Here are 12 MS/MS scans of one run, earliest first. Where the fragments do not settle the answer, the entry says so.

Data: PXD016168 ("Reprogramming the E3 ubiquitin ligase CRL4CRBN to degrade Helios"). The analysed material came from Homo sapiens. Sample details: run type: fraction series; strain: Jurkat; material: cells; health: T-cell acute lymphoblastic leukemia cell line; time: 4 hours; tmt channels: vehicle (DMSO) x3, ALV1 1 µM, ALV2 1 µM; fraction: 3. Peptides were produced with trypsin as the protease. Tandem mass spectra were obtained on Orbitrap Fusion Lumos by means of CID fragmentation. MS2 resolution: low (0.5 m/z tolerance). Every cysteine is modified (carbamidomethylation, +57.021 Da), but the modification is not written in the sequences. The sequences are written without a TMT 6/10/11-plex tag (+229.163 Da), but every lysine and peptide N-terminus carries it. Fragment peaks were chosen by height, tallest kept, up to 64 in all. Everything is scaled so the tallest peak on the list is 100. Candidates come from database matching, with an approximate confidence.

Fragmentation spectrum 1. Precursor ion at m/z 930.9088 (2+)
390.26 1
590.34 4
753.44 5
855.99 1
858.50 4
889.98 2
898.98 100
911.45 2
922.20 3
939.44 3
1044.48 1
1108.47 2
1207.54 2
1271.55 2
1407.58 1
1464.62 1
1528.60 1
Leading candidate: CAEYWPSM[+15.9949]EEGTR [0.90]
Molecular formula: C76[13C]4H118N19[15N]O27S2 | Organism: Homo sapiens | Neutral mass: 1859.803 Da
Labelled peaks:
1108.47 y9
1271.55 y10 +Y
390.26 b1 +C
590.34 b3 +AE
753.44 b4 +Y
939.44 b5 +W
1528.60 b10
911.45 a5
922.20 p-18(2+)

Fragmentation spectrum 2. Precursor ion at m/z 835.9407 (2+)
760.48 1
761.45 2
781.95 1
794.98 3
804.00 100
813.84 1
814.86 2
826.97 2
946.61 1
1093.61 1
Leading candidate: TGTGTLSVFGM[+15.9949]QAR [0.60]
Neutral mass: 1669.867 Da
Labelled peaks: none

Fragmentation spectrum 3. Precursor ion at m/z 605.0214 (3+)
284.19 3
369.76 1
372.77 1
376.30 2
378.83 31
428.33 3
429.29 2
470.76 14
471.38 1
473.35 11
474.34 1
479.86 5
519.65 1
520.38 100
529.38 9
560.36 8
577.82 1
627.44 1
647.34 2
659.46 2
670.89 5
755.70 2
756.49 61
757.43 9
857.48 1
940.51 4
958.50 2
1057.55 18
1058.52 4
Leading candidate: SSDQPLTVPVSPK [0.99]
Molecular formula: C75[13C]8H139N17[15N]2O25 | Organism: Homo sapiens | Neutral mass: 1812.042 Da
Labelled peaks:
473.35 y2 +PK
560.36 y3 +S
659.46 y4 +V
756.49 y5 +P
378.83 y5(2+)
428.33 y6(2+) +V
647.34 b4
857.48 b6 +PL
958.50 b7 +T
479.86 b7(2+)
1057.55 b8 +V
529.38 b8(2+)
670.89 b11(2+) +PVS
940.51 b7-18
470.76 b7-18(2+)
520.38 b8-18(2+)
474.34 y2 iso1
757.43 y5 iso1
1058.52 b8 iso1

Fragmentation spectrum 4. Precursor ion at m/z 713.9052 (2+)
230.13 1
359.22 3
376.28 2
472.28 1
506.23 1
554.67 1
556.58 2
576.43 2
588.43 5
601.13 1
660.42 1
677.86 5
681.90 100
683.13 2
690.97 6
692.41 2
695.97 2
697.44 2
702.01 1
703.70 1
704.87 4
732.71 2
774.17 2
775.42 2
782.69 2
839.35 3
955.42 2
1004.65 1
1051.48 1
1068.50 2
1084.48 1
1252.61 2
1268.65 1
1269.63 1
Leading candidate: EFM[+15.9949]ADLVK [0.90]
Molecular formula: C59[13C]8H109N11[15N]2O18S | Organism: Homo sapiens | Neutral mass: 1425.796 Da
Labelled peaks:
376.28 y1 +K
588.43 y3 +LV
839.35 b5
704.87 p-18(2+)

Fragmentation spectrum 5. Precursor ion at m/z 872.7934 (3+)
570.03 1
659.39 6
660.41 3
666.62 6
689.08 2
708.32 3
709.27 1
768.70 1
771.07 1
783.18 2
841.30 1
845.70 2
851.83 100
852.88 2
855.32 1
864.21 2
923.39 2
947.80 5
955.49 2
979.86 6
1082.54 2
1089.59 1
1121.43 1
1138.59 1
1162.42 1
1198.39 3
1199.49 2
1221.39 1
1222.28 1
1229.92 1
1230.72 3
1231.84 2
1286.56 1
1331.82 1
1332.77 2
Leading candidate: CASCPYLGM[+15.9949]PAFKPGEK [0.90]
Molecular formula: C108[13C]12H189N24[15N]3O31S3 | Organism: Homo sapiens | Neutral mass: 2615.358 Da
Labelled peaks:
659.39 y4
666.62 y8(2+)
708.32 b4
979.86 b13(2+)
660.41 y4 iso1
709.27 b4 iso1

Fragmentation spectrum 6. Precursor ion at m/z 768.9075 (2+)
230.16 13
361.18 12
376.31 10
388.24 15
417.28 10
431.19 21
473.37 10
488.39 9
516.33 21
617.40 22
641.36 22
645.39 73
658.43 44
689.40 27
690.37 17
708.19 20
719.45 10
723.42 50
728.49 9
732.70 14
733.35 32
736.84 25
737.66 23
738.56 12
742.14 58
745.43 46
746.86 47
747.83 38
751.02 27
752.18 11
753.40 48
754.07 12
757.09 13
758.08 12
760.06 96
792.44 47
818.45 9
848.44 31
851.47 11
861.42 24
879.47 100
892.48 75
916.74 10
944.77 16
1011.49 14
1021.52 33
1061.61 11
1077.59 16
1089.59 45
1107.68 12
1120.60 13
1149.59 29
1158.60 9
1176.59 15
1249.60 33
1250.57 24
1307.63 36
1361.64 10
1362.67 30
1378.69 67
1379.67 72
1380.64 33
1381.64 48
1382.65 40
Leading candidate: GTQEFSPLCLR [0.99]
Molecular formula: C64[13C]4H110N17[15N]O20S | Organism: Homo sapiens | Neutral mass: 1535.800 Da
Labelled peaks:
658.43 y5
745.43 y6 +S
892.48 y7 +F
1021.52 y8 +E
1149.59 y9 +Q
388.24 b2 +GT
516.33 b3 +Q
645.39 b4 +E
792.44 b5 +F
879.47 b6 +S
1089.59 b8 +PL
1249.60 b9 +C
1362.67 b10 +L
431.19 y3-17
641.36 y5-17
861.42 b6-18
488.39 a3
617.40 a4
851.47 a6
1061.61 a8
760.06 p-18(2+)

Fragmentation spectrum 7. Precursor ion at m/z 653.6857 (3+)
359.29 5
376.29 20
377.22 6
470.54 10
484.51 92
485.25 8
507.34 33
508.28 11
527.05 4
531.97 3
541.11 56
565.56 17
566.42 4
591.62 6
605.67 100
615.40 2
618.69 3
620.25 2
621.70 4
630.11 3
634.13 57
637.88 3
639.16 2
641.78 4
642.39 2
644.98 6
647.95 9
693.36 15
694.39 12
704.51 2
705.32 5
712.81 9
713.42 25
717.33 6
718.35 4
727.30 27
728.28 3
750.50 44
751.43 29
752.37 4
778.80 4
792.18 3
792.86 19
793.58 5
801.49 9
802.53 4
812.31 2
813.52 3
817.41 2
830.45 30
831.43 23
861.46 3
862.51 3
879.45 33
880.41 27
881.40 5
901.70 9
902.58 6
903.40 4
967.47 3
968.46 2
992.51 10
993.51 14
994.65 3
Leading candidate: EPSSSLHLEGWMK [0.99]
Molecular formula: C82[13C]8H141N19[15N]2O25S | Organism: Homo sapiens | Neutral mass: 1958.035 Da
Labelled peaks:
376.29 y1 +K
507.34 y2 +M
693.36 y3 +W
750.50 y4 +G
879.45 y5 +E
992.51 y6 +L
565.56 y7(2+) +H
717.33 b5
830.45 b6 +L
967.47 b7 +H
484.51 b7(2+)
541.11 b8(2+) +L
605.67 b9(2+) +E
634.13 b10(2+) +G
727.30 b11(2+) +W
792.86 b12(2+) +M
861.46 y5-18
647.95 p-18(3+)
377.22 y1 iso1
508.28 y2 iso1
968.46 b7 iso1

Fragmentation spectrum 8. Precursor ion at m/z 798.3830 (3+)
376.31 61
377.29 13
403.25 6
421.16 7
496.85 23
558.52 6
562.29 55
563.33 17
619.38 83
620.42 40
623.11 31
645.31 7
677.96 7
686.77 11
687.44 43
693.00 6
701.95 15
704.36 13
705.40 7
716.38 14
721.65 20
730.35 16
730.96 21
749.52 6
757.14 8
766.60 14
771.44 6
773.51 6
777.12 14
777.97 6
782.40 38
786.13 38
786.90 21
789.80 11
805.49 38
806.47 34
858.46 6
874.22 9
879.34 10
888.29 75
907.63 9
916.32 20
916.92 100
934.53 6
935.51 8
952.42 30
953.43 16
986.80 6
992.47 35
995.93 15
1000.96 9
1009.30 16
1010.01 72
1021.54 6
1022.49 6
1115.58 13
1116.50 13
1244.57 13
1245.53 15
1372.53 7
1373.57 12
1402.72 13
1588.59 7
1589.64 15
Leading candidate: TNM[+15.9949]QTMYEQSEWGWK [0.65]; else TNMQTM[+15.9949]YEQSEWGWK [0.30]
The fragments leave the site open.
Organism: Homo sapiens | Neutral mass: 2392.127 Da
Labelled peaks, taking the likeliest candidate:
376.31 y1 +K
562.29 y2 +W
619.38 y3 +G
805.49 y4 +W
403.25 y4(2+)
934.53 y5 +E
1021.54 y6 +S
952.42 b6
1115.58 b7 +Y
558.52 b7(2+)
1244.57 b8 +E
623.11 b8(2+)
1372.53 b9 +Q
686.77 b9(2+)
730.35 b10(2+) +S
1588.59 b11 +E
888.29 b12(2+) +W
916.32 b13(2+) +G
1009.30 b14(2+) +W
935.51 b6-17
677.96 b9-18(2+)
907.63 b13-18(2+)
721.65 y9(2+) or b10-18(2+)
879.34 b12-18(2+) or b12-17(2+)
377.29 y1 iso1
563.33 y2 iso1
620.42 y3 iso1
953.43 b6 iso1

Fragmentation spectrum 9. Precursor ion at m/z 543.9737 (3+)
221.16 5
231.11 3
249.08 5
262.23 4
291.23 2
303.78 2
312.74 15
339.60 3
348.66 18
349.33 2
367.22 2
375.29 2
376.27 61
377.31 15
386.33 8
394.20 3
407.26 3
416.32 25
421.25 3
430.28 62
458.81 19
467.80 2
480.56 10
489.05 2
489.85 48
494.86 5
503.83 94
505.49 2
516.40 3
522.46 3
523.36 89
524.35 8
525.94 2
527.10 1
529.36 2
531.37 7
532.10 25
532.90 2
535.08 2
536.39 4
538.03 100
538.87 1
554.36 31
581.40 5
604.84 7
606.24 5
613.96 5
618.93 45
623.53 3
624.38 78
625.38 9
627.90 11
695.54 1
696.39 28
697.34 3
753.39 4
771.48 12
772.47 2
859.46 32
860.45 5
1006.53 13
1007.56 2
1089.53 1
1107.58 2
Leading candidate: HLTDYFTFK [0.99]
Molecular formula: C73[13C]8H118N14[15N]2O19 | Organism: Homo sapiens | Neutral mass: 1628.899 Da
Labelled peaks:
376.27 y1 +K
523.36 y2 +F
262.23 y2(2+)
624.38 y3 +T
312.74 y3(2+)
771.48 y4 +F
386.33 y4(2+)
367.22 b1 +H
581.40 b3 +LT
291.23 b3(2+)
696.39 b4 +D
348.66 b4(2+)
859.46 b5 +Y
430.28 b5(2+)
1006.53 b6 +F
503.83 b6(2+)
1107.58 b7 +T
554.36 b7(2+)
627.90 b8(2+) +F
458.81 y5-18(2+)
516.40 y6-18(2+)
623.53 y8-18(2+)
421.25 b5-18(2+)
494.86 b6-18(2+)
618.93 b8-18(2+)
538.03 p-18(3+)
377.31 y1 iso1
524.35 y2 iso1
625.38 y3 iso1
697.34 b4 iso1
772.47 y4 iso1
860.45 b5 iso1
1007.56 b6 iso1

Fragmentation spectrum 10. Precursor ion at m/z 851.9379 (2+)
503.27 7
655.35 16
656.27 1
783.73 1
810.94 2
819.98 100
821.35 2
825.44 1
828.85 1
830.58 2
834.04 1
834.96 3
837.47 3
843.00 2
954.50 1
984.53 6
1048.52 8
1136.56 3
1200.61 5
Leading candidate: SADM[+15.9949]VALDGFIYR [0.90]
Molecular formula: C73[13C]4H120N17[15N]O23S | Organism: Homo sapiens | Neutral mass: 1701.861 Da
Labelled peaks:
655.35 y5
1200.61 y10
503.27 b3 +SAD
1048.52 b8
843.00 p-18(2+)
656.27 y5 iso1

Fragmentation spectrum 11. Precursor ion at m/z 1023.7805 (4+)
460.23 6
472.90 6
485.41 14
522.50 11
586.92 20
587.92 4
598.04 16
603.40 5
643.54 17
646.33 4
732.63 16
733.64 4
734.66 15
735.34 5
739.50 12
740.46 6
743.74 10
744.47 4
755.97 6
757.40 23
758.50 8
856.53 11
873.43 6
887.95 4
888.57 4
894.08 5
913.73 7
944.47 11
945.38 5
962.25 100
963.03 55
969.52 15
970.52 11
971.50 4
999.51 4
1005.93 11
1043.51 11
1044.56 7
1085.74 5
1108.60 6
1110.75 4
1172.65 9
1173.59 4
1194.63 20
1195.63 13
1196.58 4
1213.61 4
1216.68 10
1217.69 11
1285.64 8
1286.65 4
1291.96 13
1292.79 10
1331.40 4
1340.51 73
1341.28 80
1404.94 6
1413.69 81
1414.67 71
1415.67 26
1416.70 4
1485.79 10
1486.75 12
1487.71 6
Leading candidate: QQEEEAVELQPPPPAPLSPPPPAPTAPQPPGDPLMSR [0.90]
Molecular formula: C180[13C]4H288N45[15N]O57S | Organism: Homo sapiens | Neutral mass: 4091.093 Da
Labelled peaks:
603.40 y5
969.52 y9
485.41 y9(2+)
1194.63 y11 +PQ
598.04 y11(2+)
732.63 y14(2+) +PTA
913.73 y18(2+)
962.25 y19(2+) +P
1005.93 y20(2+) +S
1110.75 y22(2+) +PL
1291.96 y26(2+)
1340.51 y27(2+) +P
744.47 b4
873.43 b5 +E
944.47 b6 +A
1043.51 b7 +V
522.50 b7(2+)
1172.65 b8 +E
586.92 b8(2+)
1285.64 b9 +L
643.54 b9(2+)
1413.69 b10 +Q
1085.74 b18(2+)
757.40 y7-18
1331.40 y27-18(2+)
758.50 y7-18 iso1
945.38 b6 iso1
970.52 y9 iso1
1044.56 b7 iso1
1195.63 y11 iso1
1286.65 b9 iso1
1414.67 b10 iso1

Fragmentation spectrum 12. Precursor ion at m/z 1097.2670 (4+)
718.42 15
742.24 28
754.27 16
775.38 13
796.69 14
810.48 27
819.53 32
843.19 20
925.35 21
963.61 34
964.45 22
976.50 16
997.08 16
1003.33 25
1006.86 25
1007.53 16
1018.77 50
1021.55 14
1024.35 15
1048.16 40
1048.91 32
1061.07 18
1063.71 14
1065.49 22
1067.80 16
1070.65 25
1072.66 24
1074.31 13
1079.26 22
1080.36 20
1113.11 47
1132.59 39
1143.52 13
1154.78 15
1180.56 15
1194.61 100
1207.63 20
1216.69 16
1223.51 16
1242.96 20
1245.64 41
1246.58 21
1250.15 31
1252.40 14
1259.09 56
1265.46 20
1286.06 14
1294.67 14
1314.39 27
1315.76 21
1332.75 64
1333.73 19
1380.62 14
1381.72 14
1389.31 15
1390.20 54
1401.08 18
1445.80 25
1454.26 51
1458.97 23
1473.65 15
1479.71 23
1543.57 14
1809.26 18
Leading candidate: ETEETPSELSFQDFEYPDYDDYRAEAFLHQQK [0.99]
Molecular formula: C191[13C]8H283N43[15N]2O67 | Organism: Homo sapiens | Neutral mass: 4385.039 Da
Labelled peaks:
810.48 y11(2+)
1113.11 y16(2+)
1194.61 y17(2+) +Y
1259.09 y18(2+) +E
1390.20 y20(2+) +DF
1454.26 y21(2+) +Q
1048.16 y23(3+) +SF
718.42 b4
819.53 b5 +T
1003.33 b7 +PS
1132.59 b8 +E
1245.64 b9 +L
1479.71 b11 +SF
1543.57 b23(2+)
1809.26 b28(2+)
1252.40 b29(3+) +H
1072.66 b16-18(2+)
1332.75 b10 or y19(2+)
1246.58 b9 iso1